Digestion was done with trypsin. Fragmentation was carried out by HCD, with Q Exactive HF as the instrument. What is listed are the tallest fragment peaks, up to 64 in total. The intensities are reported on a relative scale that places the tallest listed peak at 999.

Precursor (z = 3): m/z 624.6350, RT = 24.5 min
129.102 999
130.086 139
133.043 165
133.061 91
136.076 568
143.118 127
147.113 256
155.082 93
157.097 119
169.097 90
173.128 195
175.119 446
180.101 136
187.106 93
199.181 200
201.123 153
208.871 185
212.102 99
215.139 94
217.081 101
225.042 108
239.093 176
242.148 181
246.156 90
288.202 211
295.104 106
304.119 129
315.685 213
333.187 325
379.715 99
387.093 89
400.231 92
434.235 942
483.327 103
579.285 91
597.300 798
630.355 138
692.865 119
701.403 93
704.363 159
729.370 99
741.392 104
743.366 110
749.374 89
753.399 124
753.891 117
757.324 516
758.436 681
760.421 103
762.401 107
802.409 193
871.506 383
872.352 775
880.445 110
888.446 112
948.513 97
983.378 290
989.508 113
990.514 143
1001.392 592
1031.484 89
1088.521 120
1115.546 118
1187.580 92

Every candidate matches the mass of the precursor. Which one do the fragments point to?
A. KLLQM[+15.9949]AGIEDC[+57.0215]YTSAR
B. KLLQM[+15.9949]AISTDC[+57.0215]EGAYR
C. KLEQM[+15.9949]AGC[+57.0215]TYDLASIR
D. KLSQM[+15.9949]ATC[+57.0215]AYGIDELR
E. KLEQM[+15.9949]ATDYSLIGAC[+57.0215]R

A, sequence KLLQM[+15.9949]AGIEDC[+57.0215]YTSAR.

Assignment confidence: confident
Fragment assignments: 133.04 (imm(C(cam))), 136.08 (imm(Y)), 175.12 (y1+), 242.15 (LQ internal), 246.16 (y2+), 315.69 (b5++), 333.19 (y3+), 379.72 (b7++), 434.24 (y4+), 483.33 (b4+), 579.29 (y5-H2O+), 597.30 (y5+), 701.40 (b6+), 741.39 (b7-NH3+), 757.32 (y6+), 871.51 (b8+), 872.35 (y7+), 983.38 (y8-H2O+), 1001.39 (y8+)